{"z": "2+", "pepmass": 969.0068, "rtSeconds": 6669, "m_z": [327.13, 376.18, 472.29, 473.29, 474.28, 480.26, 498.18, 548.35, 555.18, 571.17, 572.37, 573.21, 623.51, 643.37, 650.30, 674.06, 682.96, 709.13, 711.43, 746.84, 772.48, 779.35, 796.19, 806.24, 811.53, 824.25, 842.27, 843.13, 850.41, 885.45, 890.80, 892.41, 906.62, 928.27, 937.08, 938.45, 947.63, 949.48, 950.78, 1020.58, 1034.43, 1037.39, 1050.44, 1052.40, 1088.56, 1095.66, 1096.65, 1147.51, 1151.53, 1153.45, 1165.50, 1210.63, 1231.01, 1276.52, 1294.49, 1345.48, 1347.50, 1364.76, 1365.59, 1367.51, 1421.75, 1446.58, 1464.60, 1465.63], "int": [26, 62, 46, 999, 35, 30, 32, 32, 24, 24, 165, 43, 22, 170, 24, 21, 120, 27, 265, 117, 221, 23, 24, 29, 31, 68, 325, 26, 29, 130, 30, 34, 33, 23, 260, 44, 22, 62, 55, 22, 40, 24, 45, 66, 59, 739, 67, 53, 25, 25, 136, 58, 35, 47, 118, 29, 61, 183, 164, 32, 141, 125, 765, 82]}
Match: EGEEAGPGDPLLEAVPK[TMT6plex]
Reliability: 0.99
Precursor mass error: -0.1 ppm | Explained intensity: 83% | Backbone bonds with an ion: 12 of 16 | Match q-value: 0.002 | Protein match: Hsp90 co-chaperone Cdc37 (CDC37, Q16543) | Location: 353-369 | Observed mass: 1935.999 Da
Fragment assignments: 473.29 is y2; 1464.60 is b15; 1095.66 is y8; 842.27 is b9; 711.43 is y12++; 772.48 is y5; 1364.76 is y11; 643.37 is y4; 572.37 is y3; 1365.59 is b14; 1421.75 is y12; 1165.50 is b12; 885.45 is y6; 1446.58 is b15-H2O; 682.96 is y11++; 1294.49 is b13; 746.84 is y13++; 1465.63 is b15 M+1; 824.25 is b9-H2O; 1096.65 is y8 M+1; 1052.40 is b11; 376.18 is y1; 1347.50 is b14-H2O; 1210.63 is y9; 1147.51 is b12-H2O; 1276.52 is b13-H2O; 573.21 is b6; 1034.43 is b11-H2O; 474.28 is y2 M+1; 498.18 is b5-H2O; 548.35 is y8++; 811.53 is y14++; 843.13 is b9 M+1; 555.18 is b6-H2O

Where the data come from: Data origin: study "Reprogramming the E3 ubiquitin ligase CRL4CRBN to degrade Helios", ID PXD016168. The biological source of the sample is Homo sapiens. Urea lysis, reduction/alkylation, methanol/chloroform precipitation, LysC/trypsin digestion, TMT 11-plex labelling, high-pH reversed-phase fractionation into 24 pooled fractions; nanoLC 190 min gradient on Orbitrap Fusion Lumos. Enzyme used for proteolysis: trypsin. The peptide ions were fragmented by CID; the mass spectrometer was Orbitrap Fusion Lumos. The fragment scans are low resolution (about ±0.5 m/z).